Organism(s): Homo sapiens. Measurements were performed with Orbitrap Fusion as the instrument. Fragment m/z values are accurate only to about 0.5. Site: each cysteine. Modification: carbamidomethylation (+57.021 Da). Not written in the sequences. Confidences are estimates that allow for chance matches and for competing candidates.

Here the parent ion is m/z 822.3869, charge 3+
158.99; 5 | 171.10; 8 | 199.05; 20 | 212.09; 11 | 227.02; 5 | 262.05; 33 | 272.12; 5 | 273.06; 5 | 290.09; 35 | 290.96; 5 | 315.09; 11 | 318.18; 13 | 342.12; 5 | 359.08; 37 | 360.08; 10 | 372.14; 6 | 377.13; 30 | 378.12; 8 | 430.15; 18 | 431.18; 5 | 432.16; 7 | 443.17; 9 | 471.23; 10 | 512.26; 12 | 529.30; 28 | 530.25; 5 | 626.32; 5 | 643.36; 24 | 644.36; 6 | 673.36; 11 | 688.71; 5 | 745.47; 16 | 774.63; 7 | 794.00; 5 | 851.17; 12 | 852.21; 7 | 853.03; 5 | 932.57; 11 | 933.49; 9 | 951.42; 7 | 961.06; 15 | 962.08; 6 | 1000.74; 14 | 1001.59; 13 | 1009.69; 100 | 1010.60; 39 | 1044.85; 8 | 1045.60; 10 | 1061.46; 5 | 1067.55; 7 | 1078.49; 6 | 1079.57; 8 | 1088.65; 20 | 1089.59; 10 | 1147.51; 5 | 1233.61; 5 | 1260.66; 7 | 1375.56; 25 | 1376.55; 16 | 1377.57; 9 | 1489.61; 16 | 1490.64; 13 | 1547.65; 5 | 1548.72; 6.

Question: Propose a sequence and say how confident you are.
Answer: CESAPGCGVWQR[+10.0083]PVIDNPNYK[+8.0142]
Match confidence: 99%
Lower-ranked matches: n/a

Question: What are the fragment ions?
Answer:
1009.69	y17^2+
359.08	b3-18
290.09	b2
262.05	a2
377.13	b3
529.30	y4
643.36	y5
1088.65	y19^2+
430.15	b4-18
961.06	y16^2+
1000.74	y17-18^2+
318.18	y2
512.26	y4-17
932.57	y15^2+
360.08	b3-18 isotope
1079.57	y19-18^2+
1044.85	y18^2+
378.12	b3 isotope
1067.55	y9
774.63	y12^2+
432.16	y3
644.36	y5 isotope
158.99	imm W
530.25	y4 isotope
1233.61	y10
272.12	b2-18
626.32	y5-17
431.18	b4-18 isotope